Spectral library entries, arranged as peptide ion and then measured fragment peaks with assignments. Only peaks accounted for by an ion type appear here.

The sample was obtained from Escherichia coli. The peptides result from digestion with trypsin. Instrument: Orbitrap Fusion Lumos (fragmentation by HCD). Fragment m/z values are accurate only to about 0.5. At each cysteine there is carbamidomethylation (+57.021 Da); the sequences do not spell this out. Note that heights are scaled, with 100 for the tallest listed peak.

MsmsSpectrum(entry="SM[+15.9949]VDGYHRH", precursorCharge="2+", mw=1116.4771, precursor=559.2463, peak_list={
    136.09: (21, "Imm-Y"),
    156.10: (18, "y1"),
    235.10: (32, "b2"),
    312.26: (22, "y2"),
    442.25: (29, "y7²⁺"),
    449.22: (23, "b4 or y3"),
    550.09: (100, "parent-H2O²⁺"),
    669.41: (36, "y5"),
    784.41: (27, "y6"),
    883.44: (31, "y7")
})
Probability: 99%

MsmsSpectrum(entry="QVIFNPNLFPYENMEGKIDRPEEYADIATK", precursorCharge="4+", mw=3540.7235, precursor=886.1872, peak_list={
    120.08: (73, "Imm-F"),
    129.19: (27, "y1-H2O"),
    136.15: (24, "Imm-Y"),
    147.20: (19, "y1"),
    200.24: (73, "a2"),
    210.16: (14, "b2-H2O"),
    228.25: (50, "b2"),
    248.22: (26, "y2"),
    319.25: (24, "y3"),
    323.23: (14, "b3-H2O"),
    324.29: (20, "b3-NH3"),
    341.32: (24, "b3"),
    432.32: (36, "y4"),
    547.43: (12, "y5"),
    584.40: (23, "b5-H2O"),
    602.39: (14, "b5"),
    795.54: (14, "b7-H2O"),
    824.16: (44, "y21³⁺"),
    853.80: (16, "y15²⁺"),
    908.59: (16, "b8-H2O"),
    918.13: (21, "y16²⁺"),
    1040.82: (18, "y18²⁺"),
    1186.77: (17, "y20²⁺"),
    1235.41: (100, "y21²⁺"),
    1308.95: (21, "y22²⁺")
})
Probability: 99%